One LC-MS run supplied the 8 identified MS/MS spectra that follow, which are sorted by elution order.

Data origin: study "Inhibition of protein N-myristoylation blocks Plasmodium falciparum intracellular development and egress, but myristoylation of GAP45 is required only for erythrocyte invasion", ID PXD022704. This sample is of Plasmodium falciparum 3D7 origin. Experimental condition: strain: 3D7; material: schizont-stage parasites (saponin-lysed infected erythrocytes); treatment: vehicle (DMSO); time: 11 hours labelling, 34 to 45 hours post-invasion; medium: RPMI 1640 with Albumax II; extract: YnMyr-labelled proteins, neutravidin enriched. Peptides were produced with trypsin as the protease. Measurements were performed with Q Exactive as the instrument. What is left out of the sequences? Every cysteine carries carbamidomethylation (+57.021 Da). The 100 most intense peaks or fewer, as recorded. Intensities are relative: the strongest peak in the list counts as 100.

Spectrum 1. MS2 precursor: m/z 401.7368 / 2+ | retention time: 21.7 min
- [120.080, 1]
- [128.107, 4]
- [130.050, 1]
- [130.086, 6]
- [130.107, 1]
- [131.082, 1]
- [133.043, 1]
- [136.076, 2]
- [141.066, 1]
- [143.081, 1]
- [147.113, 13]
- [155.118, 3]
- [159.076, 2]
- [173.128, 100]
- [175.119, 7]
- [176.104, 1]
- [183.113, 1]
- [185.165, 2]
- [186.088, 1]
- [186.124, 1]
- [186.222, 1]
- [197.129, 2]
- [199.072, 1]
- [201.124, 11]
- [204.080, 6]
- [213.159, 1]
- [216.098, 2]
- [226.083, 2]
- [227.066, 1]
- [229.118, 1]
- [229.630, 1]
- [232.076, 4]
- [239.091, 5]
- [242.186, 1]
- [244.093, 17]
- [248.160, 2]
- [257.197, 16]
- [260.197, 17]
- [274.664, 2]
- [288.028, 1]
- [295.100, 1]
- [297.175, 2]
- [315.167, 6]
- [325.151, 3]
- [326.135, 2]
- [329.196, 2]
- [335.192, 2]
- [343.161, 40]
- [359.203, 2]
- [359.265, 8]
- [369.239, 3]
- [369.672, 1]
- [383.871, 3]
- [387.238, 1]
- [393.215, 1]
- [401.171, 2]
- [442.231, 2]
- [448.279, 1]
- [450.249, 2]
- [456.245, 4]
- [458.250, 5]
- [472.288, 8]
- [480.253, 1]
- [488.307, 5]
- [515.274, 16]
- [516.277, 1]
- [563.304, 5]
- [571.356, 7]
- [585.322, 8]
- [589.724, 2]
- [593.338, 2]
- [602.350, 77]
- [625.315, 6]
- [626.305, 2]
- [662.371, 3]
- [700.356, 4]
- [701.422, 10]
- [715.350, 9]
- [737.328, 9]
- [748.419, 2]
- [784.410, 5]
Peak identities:
147.113 → y1
260.197 → y2
359.265 → y3
488.307 → y4
602.350 → y5
701.422 → y6
201.124 → b2
315.167 → b3
130.086 → y1-NH3
242.186 → y2-H2O
585.322 → y5-NH3
183.113 → b2-H2O
173.128 → a2
185.165 → internal VI-CO
213.159 → internal VI
216.098 → internal NE-CO
226.083 → internal NE-H2O
229.118 → internal EV
244.093 → internal NE
325.151 → internal VNE-H2O
343.161 → internal VNE
442.231 → internal VNEV
456.245 → internal NEVI
Sequences that fit:
#1 TVNEVIK (confidence 98%)
Mods: none; Share of listed intensity explained: 65%; Source protein: 2-oxoisovalerate dehydrogenase subunit alpha (PF3D7_1312600, Q8IEJ6); Location: 52-58; Neutral mass: 801.459 Da; Order taken from the database: none

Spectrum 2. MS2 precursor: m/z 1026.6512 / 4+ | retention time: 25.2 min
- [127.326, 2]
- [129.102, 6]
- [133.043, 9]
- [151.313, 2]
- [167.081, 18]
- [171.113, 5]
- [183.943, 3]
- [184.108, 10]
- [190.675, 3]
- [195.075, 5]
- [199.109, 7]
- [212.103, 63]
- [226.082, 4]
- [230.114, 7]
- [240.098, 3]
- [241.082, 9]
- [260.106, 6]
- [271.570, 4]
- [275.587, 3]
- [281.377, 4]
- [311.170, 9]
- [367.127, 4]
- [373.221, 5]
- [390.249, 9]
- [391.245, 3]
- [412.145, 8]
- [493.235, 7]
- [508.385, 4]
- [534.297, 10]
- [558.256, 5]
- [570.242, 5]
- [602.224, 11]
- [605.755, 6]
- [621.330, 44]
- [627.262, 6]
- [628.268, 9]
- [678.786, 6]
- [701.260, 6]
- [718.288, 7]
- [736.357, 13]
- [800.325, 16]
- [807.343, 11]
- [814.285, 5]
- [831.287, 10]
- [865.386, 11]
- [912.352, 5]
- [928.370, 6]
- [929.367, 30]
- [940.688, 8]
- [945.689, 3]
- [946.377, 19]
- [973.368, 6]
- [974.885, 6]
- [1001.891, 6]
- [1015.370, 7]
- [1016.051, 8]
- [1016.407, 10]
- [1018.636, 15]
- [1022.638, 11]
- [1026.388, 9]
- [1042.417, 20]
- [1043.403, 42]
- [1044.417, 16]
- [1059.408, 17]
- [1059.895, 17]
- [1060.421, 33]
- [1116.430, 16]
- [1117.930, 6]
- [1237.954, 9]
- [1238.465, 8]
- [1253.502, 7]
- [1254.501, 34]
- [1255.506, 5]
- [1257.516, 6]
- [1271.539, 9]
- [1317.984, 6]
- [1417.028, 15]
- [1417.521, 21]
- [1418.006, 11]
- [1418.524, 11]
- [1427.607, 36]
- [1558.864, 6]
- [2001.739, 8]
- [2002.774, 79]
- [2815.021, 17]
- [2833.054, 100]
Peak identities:
390.249 → y3
534.297 → y5
621.330 → y6
311.170 → y6++
736.357 → y7
865.386 → y8
628.268 → y11++
678.786 → y12++
1427.607 → y13
807.343 → y15++
973.368 → y18++
2002.774 → y19
1001.891 → y19++
912.352 → y25+++
1015.370 → y28+++
558.256 → b5
718.288 → b6
946.377 → b8
1060.421 → b9
129.102 → y1-H2O
373.221 → y3-NH3
2815.021 → y26-NH3
240.098 → b2-H2O
241.082 → b2-NH3
412.145 → b4-H2O
701.260 → b6-NH3
800.325 → b7-NH3
928.370 → b8-H2O
929.367 → b8-NH3
1042.417 → b9-H2O
1043.403 → b9-NH3
570.242 → b10-H2O++
1254.501 → b11-H2O
230.114 → a2
171.113 → internal PT-CO
184.108 → internal NP-CO
199.109 → internal PT
212.103 → internal NP
260.106 → internal CV
602.224 → internal PTCNE
133.043 → immonium C(cam)
1255.506 → b11-H2O isotope
Sequences that fit:
#1 QEGDKCVENPDPTCNENNGGCDADATCTEEDSGSSRK (confidence 90%)
Mods: only the fixed ones; Share of listed intensity explained: 59%; Source protein: Merozoite surface protein 1 (MSP-1, Q25728); Location: 316-352; Neutral mass: 4102.576 Da; Order taken from the database: Q1-K5, V7-E8, P10-P12, T13-N18, G20-D22, A23-D24, C27-E29, G33-S34, S35-K37

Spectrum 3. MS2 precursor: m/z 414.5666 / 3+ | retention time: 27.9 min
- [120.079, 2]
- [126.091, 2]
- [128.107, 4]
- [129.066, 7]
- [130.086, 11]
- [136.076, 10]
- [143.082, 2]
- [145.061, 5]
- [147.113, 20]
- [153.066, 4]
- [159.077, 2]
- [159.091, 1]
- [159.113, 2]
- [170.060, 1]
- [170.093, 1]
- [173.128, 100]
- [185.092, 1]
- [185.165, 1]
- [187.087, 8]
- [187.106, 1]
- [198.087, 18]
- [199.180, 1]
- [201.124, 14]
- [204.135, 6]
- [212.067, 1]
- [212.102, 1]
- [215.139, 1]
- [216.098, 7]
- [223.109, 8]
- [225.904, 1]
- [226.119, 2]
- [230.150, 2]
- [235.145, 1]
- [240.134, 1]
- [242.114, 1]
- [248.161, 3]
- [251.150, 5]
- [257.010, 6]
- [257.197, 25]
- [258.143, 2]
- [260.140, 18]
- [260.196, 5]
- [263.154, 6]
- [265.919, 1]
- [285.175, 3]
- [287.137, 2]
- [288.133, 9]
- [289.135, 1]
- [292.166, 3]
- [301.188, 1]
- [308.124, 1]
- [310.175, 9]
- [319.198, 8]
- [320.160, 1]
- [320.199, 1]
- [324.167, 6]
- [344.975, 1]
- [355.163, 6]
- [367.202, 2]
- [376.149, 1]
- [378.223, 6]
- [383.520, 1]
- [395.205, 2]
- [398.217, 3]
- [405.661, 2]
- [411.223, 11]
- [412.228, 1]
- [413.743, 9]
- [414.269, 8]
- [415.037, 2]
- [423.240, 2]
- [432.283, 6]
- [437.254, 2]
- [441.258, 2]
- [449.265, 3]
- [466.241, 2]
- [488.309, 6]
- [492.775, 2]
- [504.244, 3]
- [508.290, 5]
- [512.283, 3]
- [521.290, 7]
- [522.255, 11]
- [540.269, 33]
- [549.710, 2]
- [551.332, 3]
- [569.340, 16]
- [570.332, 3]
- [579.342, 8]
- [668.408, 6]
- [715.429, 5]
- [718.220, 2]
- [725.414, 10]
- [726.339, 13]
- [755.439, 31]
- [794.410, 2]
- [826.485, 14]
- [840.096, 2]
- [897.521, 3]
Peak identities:
147.113 → y1
248.161 → y2
319.198 → y3
432.283 → y4
569.340 → y5
285.175 → y5++
668.408 → y6
755.439 → y7
378.223 → y7++
826.485 → y8
897.521 → y9
449.265 → y9++
492.775 → y10++
521.290 → y11++
201.124 → b2
258.143 → b3
130.086 → y1-NH3
301.188 → y3-H2O
414.269 → y4-H2O
551.332 → y5-H2O
512.283 → y11-H2O++
240.134 → b3-H2O
173.128 → a2
230.150 → a3
143.082 → internal AA
145.061 → internal GS
159.077 → internal SA
198.087 → internal GSA-H2O
216.098 → internal GSA
251.150 → internal HI
287.137 → internal GSAA
324.167 → internal SVH
395.205 → internal ASVH
437.254 → internal SVHI
320.199 → y3 isotope
Sequences that fit:
#1 SLGSAASVHIATK (confidence 99%)
Mods: none; Share of listed intensity explained: 51%; Source protein: Alpha/beta hydrolase, putative (PF3D7_0403800, Q8I1Z1); Location: 124-136; Neutral mass: 1240.678 Da; Order taken from the database: S1-L2

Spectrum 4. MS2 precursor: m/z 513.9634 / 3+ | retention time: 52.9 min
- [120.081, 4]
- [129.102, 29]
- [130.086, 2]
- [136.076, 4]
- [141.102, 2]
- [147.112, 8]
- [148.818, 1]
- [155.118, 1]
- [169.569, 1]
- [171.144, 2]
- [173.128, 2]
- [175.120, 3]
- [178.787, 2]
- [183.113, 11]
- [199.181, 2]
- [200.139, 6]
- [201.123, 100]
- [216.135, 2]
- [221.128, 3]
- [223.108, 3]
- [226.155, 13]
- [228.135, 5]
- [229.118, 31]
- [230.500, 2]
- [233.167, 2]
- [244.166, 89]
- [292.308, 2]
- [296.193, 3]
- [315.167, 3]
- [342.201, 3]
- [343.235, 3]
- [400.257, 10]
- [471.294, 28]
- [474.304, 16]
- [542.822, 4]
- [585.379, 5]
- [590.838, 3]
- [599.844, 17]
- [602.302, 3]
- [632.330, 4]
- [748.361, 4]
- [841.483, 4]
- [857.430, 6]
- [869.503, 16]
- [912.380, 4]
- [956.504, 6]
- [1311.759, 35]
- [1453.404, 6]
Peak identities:
147.112 → y1
244.166 → y2
343.235 → y3
400.257 → y4
471.294 → y5
869.503 → y9
542.822 → y11++
599.844 → y12++
1311.759 → y13
229.118 → b2
342.201 → b3
857.430 → b8
956.504 → b9
129.102 → y1-H2O
130.086 → y1-NH3
226.155 → y2-H2O
590.838 → y12-H2O++
201.123 → a2
200.139 → internal LN-CO
216.135 → internal SK
228.135 → internal LN
315.167 → internal LNS
Sequences that fit:
#1 DLLNSKGEVLAGVPK (confidence 99%)
Mods: none; Share of listed intensity explained: 81%; Source protein: Acyl-CoA synthetase (PF3D7_0731600, Q8I6Z1); Location: 372-386; Neutral mass: 1538.868 Da; Order taken from the database: D1-L2, S5-K6, G7-E8

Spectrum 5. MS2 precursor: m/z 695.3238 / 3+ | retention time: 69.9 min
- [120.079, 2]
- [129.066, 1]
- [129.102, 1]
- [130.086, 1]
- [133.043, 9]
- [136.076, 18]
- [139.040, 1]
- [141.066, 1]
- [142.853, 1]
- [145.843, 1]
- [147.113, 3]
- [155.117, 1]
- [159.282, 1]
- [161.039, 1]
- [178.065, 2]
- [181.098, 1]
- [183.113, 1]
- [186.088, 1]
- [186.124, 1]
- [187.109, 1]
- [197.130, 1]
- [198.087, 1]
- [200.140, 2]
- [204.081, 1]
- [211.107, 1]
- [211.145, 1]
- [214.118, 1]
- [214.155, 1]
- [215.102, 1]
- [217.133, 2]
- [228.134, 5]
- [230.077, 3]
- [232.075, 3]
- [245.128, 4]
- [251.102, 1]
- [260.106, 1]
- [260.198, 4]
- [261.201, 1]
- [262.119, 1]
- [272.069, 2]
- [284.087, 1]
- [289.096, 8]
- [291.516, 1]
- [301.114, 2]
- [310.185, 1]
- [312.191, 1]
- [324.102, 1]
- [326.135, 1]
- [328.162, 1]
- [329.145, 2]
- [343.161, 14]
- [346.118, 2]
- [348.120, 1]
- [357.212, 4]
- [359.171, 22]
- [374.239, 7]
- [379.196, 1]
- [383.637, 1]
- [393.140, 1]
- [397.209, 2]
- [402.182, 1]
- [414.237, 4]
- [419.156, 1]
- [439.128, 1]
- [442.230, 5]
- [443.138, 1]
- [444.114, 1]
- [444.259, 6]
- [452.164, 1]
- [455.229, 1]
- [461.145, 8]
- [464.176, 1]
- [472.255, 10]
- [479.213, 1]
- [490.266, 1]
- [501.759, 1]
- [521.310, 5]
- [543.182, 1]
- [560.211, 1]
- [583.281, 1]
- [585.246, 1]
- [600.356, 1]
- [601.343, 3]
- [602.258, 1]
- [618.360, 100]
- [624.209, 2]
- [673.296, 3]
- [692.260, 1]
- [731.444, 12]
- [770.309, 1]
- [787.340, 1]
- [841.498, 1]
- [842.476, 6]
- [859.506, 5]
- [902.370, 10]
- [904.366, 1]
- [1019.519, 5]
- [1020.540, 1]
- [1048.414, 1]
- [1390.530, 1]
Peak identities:
147.113 → y1
260.198 → y2
374.239 → y3
521.310 → y4
618.360 → y5
731.444 → y6
859.506 → y7
228.134 → b2
343.161 → b3
442.230 → b4
602.258 → b5
673.296 → b6
787.340 → b7
902.370 → b8
129.102 → y1-H2O
130.086 → y1-NH3
357.212 → y3-NH3
842.476 → y7-NH3
501.759 → y8-NH3++
211.107 → b2-NH3
326.135 → b3-NH3
770.309 → b7-NH3
200.140 → a2
414.237 → a4
186.088 → internal AN
187.109 → internal DV-CO
204.081 → internal CA-CO
211.145 → internal IP
215.102 → internal DV
217.133 → internal PF-CO
230.077 → internal ND
232.075 → internal CA
245.128 → internal PF
260.106 → internal VC
262.119 → internal FN
289.096 → internal CQ
301.114 → internal AND
324.102 → internal YC
329.145 → internal NDV
346.118 → internal CAN
359.171 → internal PFN
393.140 → internal NDY
402.182 → internal CQI
439.128 → internal DYC
461.145 → internal CAND
464.176 → internal ANDY
472.255 → internal IPFN
120.079 → immonium F
133.043 → immonium C(cam)
136.076 → immonium Y
261.201 → y2 isotope
Sequences that fit:
#1 LNDVCANDYCQIPFNLK (confidence 99%)
Mods: only the fixed ones; Share of listed intensity explained: 85%; Source protein: Merozoite surface protein 1 (MSP1, Q8I0U8); Location: 207-223; Neutral mass: 2082.950 Da; Order taken from the database: L1-N2, Y9-C10

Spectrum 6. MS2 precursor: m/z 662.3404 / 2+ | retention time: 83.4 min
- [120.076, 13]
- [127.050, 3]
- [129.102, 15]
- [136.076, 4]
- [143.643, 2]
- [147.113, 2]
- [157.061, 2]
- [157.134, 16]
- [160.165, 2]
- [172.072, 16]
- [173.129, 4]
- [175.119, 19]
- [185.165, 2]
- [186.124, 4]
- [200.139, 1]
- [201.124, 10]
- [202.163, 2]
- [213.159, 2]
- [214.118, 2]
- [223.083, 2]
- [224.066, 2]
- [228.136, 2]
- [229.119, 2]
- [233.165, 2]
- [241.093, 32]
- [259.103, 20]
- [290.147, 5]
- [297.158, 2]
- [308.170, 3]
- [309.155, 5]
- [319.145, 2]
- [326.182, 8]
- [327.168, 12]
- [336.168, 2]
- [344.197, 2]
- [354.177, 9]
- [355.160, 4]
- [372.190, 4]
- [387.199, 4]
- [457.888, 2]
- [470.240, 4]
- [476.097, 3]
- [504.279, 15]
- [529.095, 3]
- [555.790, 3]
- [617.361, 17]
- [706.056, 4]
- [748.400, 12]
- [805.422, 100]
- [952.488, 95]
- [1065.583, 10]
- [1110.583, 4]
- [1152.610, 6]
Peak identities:
175.119 → y1
290.147 → y2
504.279 → y4
617.361 → y5
748.400 → y6
805.422 → y7
952.488 → y8
1065.583 → y9
1152.610 → y10
172.072 → b2
259.103 → b3
372.190 → b4
241.093 → b3-H2O
354.177 → b4-H2O
355.160 → b4-NH3
173.129 → internal SL-CO
201.124 → internal SL
229.119 → internal LD
Sequences that fit:
#1 GNSLFGMLTLDR (confidence 99%)
Mods: none; Share of listed intensity explained: 73%; Source protein: Monocarboxylate transporter, putative (PF3D7_0926400, C0H564); Location: 320-331; Neutral mass: 1322.666 Da; Order taken from the database: G1-N2, T9-L10

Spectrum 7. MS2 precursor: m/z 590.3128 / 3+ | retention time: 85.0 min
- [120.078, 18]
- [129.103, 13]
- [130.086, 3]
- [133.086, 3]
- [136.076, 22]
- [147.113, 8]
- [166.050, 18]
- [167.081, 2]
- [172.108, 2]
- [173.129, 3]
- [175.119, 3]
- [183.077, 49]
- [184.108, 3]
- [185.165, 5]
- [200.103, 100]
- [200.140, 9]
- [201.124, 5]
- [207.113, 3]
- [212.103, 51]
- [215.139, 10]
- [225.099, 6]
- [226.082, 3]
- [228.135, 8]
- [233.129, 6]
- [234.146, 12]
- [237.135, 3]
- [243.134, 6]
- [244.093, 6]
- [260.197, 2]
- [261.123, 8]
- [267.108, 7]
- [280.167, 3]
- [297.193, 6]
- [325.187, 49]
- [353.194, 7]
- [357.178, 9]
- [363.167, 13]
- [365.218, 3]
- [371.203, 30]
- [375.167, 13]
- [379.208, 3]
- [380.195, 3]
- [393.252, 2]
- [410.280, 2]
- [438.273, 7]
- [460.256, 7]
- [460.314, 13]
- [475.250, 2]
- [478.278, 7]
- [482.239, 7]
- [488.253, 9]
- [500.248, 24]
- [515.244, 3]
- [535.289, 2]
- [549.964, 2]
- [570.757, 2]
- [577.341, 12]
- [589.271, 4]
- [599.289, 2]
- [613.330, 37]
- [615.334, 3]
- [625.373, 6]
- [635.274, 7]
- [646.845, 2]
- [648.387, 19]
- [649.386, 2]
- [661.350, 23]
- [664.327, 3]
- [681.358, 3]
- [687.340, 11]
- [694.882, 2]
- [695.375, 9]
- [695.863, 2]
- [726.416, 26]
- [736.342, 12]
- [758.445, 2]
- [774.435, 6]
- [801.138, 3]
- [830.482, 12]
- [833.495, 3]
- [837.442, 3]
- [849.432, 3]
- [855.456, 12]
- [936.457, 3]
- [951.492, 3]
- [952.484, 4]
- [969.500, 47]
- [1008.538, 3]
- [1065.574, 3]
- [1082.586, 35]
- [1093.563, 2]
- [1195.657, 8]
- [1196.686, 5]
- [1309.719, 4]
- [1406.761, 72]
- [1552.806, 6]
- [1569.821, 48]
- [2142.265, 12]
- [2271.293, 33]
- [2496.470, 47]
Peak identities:
147.113 → y1
234.146 → y2
371.203 → y3
500.248 → y4
613.330 → y5
726.416 → y6
855.456 → y7
969.500 → y8
1082.586 → y9
1195.657 → y10
1309.719 → y11
1406.761 → y12
1569.821 → y13
200.103 → b2
363.167 → b3
687.340 → b6
129.103 → y1-H2O
130.086 → y1-NH3
353.194 → y3-H2O
482.239 → y4-H2O
837.442 → y7-H2O
951.492 → y8-H2O
952.484 → y8-NH3
646.845 → y11-NH3++
694.882 → y12-H2O++
695.375 → y12-NH3++
1552.806 → y13-NH3
183.077 → b2-NH3
172.108 → a2
184.108 → internal PN-CO
200.140 → internal NI-CO
212.103 → internal PN
215.139 → internal EI-CO
225.099 → internal HS
226.082 → internal NE-H2O
228.135 → internal NI
233.129 → internal YP-CO
243.134 → internal EI
244.093 → internal NE
261.123 → internal YP
267.108 → internal EH
325.187 → internal PNI
357.178 → internal LNE
375.167 → internal YPN
380.195 → internal IEH
438.273 → internal PNIL
488.253 → internal YPNI
681.358 → internal PNILNE
136.076 → immonium Y
Sequences that fit:
#1 AQYPNILNEIIEHSK (confidence 99%)
Mods: none; Share of listed intensity explained: 70%; Source protein: Aminopeptidase N (M1AAP, O96935); Location: 908-922; Neutral mass: 1767.917 Da; Order taken from the database: A1-Q2

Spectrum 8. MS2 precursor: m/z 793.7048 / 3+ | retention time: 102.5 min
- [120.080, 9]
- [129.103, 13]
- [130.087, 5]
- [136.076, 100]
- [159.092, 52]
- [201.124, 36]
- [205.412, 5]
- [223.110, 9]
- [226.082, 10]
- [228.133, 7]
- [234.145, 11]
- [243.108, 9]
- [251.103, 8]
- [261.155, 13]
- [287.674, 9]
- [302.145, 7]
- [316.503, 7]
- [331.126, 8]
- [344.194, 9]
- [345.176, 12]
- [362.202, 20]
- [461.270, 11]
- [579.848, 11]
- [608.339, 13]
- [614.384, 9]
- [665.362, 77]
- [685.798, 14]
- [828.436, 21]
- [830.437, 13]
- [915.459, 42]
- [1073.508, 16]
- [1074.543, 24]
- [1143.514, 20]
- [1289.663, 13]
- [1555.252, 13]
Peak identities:
234.145 → y2
362.202 → y3
461.270 → y4
608.339 → y5
665.362 → y6
828.436 → y7
915.459 → y8
1073.508 → y10
1143.514 → b9
129.103 → y1-H2O
130.087 → y1-NH3
344.194 → y3-H2O
345.176 → y3-NH3
201.124 → a2
228.133 → internal VQ
243.108 → internal NQ
251.103 → internal YS
120.080 → immonium F
136.076 → immonium Y
159.092 → immonium W
Sequences that fit:
#1 DLWNQIQNMYSASYGFVQSK (confidence 90%)
Mods: none; Share of listed intensity explained: 75%; Source protein: Rhoptry neck protein 5 (PF3D7_0817700, C0H4V4); Location: 497-516; Neutral mass: 2378.093 Da; Order taken from the database: D1-M9, S11-A12, S19-K20